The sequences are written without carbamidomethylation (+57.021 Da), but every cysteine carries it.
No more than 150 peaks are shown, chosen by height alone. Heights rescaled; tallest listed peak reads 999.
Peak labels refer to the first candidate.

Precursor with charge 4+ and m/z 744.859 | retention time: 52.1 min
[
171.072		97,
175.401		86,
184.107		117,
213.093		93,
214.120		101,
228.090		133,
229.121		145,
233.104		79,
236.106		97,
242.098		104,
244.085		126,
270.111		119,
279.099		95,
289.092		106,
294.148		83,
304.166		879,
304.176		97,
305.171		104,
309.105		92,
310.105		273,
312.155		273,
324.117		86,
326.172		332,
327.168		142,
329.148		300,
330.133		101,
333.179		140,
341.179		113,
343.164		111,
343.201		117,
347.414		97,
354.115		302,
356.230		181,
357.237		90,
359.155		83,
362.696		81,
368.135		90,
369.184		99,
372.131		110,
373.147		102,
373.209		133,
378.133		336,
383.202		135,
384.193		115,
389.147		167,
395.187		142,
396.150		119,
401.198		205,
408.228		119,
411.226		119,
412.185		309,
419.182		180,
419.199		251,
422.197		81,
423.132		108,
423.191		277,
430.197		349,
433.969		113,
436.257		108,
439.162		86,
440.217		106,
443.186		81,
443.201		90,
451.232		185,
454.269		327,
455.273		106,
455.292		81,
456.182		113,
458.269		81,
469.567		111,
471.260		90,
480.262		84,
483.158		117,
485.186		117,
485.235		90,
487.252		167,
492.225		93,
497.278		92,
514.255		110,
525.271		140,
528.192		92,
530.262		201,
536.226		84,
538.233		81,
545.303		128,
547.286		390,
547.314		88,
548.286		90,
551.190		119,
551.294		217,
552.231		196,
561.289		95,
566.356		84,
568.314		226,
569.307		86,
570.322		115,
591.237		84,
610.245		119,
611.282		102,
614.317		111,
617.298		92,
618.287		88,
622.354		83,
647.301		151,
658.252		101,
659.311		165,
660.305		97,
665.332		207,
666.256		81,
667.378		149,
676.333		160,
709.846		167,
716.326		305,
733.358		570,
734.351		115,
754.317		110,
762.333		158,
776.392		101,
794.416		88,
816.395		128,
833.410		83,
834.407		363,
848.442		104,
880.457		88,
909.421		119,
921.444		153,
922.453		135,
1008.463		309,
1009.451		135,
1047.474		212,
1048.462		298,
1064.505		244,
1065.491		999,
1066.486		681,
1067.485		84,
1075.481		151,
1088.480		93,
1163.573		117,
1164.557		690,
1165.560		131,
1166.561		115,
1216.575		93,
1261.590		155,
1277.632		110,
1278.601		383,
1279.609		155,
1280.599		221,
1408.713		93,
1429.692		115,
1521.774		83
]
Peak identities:
b2+ 214.120
internal VE 229.121
y2+ 304.166
y2+ isotope 305.171
internal PDL 326.172
internal AEQ 329.148
b3+ 343.164
internal LKN 356.230
internal LKN isotope 357.237
b4-H2O+ 412.185
y3+ 419.182
b4+ 430.197
internal NPDL 440.217
internal PDLK 454.269
internal PDLK isotope 455.273
y13+++ 469.567
internal DLKN 471.260
b5-H2O+ 525.271
y4-NH3+ 530.262
y4+ 547.286
y4+ isotope 548.286
internal PDLKN 568.314
b6+ 614.317
y5-NH3+ 659.311
internal PDLKNV 667.378
y5+ 676.333
y6-NH3+ 716.326
y6+ 733.358
y7-H2O+ 816.395
y7+ 834.407
y8+ 921.444
y8+ isotope 922.453
y9+ 1008.463
y10-H2O+ 1047.474
y10-NH3+ 1048.462
y10+ 1065.491
y10+ isotope 1066.486
y10+ 2nd isotope 1067.485
y11+ 1164.557
y11+ isotope 1165.560
y11+ 2nd isotope 1166.561
y12-NH3+ 1261.590
y12+ 1278.601
y12+ isotope 1279.609
Best hit: NVESIAEQMENPDLKNVGSSTGEKN[Deamidated]ER (confidence 95%)
Formula: C120H198N36O50S | Theoretical neutral mass: 2975.3778 Da | Stretches of unproven order: N1-V2, I5-A6, E7-L14, E26-R27

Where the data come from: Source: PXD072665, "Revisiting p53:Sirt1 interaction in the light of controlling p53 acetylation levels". Taxonomy: Homo sapiens. Sample conditions: material: recombinant Sirt1; treatment: DSBU cross-linking; extract: AspN and trypsin digest. The proteins underwent trypsin digestion.